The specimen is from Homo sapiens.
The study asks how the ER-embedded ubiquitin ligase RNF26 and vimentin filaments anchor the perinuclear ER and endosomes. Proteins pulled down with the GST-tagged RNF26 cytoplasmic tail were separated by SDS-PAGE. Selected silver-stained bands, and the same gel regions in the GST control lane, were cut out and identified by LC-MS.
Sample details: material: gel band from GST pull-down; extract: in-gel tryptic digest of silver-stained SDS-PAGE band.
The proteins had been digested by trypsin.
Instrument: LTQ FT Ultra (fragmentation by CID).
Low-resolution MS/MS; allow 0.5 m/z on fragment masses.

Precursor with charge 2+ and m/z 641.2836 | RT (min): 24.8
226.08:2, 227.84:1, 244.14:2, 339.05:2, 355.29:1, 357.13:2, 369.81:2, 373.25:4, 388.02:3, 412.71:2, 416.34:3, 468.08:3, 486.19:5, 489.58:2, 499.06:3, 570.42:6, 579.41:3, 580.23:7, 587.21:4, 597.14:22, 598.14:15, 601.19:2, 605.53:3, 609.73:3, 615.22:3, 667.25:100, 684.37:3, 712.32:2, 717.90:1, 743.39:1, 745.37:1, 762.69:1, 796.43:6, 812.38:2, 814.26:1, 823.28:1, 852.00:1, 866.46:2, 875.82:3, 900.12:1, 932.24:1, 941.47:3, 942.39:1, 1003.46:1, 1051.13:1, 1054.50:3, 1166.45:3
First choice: LNEEEPPGGQDP (confident, 99%)
Modified residues: none
Calculated monoisotopic mass: 1280.5521 Da
Share of listed intensity explained: 65%
Bond coverage: 6 of 11
From protein: E3 ubiquitin-protein ligase RNF26 (RNF26, Q9BY78)
Protein positions: 356-367
Neutral mass: 1280.553 Da
Peptide ends: one end was not made by the enzyme
Residues the ladder does not order: L1-N2, P7-G8, G9-D11
Interpreted peaks:
226.08:2 [?], 227.84:1 [?], 244.14:2 [?], 339.05:2 [?], 355.29:1 [?], 357.13:2 [?], 369.81:2 [?], 373.25:4 [?], 388.02:3 [?], 412.71:2 [?], 416.34:3 [y4], 468.08:3 [b4-H2O], 486.19:5 [b4], 489.58:2 [?], 499.06:3 [?], 570.42:6 [y6], 579.41:3 [?], 580.23:7 [?], 587.21:4 [a5], 597.14:22 [b5-H2O], 598.14:15 [?], 601.19:2 [?], 605.53:3 [?], 609.73:3 [?], 615.22:3 [b5], 667.25:100 [y7], 684.37:3 [a6], 712.32:2 [?], 717.90:1 [?], 743.39:1 [?], 745.37:1 [?], 762.69:1 [?], 796.43:6 [y8], 812.38:2 [?], 814.26:1 [?], 823.28:1 [?], 852.00:1 [?], 866.46:2 [?], 875.82:3 [?], 900.12:1 [?], 932.24:1 [?], 941.47:3 [?], 942.39:1 [?], 1003.46:1 [?], 1051.13:1 [?], 1054.50:3 [y10], 1166.45:3 [b11]